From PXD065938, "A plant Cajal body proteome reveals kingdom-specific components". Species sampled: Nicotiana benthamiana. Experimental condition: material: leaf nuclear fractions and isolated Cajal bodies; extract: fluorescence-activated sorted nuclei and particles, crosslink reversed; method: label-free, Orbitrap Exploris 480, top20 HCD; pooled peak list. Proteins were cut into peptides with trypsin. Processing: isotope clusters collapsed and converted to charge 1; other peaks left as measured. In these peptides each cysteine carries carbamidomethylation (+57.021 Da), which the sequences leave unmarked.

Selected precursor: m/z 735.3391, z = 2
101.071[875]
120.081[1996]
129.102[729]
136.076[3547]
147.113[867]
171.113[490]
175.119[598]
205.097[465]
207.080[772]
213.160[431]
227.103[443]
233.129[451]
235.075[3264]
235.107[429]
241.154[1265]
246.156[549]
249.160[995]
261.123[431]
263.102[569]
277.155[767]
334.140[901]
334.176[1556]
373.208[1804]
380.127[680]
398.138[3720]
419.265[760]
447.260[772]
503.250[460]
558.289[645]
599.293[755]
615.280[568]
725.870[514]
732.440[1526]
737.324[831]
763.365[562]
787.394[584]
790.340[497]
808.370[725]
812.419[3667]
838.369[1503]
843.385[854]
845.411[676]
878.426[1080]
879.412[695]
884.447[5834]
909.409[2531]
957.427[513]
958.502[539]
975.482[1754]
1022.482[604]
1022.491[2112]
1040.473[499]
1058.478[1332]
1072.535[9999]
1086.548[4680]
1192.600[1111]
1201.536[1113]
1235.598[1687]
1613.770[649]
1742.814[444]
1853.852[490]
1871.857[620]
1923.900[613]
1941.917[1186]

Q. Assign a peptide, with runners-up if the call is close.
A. M(ox)SYPYPYELYK
Reliability: 0.99

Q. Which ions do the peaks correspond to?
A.
y1-H2O: 129.102
Y immonium: 136.076
y1: 147.113
a2: 207.080
b2: 235.075
b3-CH4SO: 334.140
b3-H2O: 380.127
b3: 398.138
internal PYEL: 503.250
internal PYPYEL: 763.365
y6: 812.419
y7: 975.482
y8: 1072.535
y9: 1235.598

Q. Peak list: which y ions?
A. y1, y6, y7, y8 and y9.